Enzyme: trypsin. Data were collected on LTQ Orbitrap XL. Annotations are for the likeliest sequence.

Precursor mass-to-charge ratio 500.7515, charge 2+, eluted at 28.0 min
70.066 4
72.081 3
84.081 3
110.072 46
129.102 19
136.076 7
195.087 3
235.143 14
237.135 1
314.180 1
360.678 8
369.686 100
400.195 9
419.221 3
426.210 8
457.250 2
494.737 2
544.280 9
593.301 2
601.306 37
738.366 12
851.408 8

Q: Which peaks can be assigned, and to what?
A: 70.07: immonium P, 72.08: immonium V, 110.07: immonium H, 136.08: immonium Y, 195.09: int. HG, 235.14: a2, 237.14: int. VH, 360.68: y8-18^2, 369.69: y8^2, 400.20: b3, 419.22: y9^2, 457.25: y5, 544.28: y6, 601.31: y7, 738.37: y8

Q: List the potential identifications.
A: YVHGSGPAGR
How sure: near certain

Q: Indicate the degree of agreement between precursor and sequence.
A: Error -0.2 ppm vs. calculated m/z 500.7516.

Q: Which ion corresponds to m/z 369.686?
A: m/z 369.686: y8^2, the last 8 residues (HGSGPAGR), charge 2+.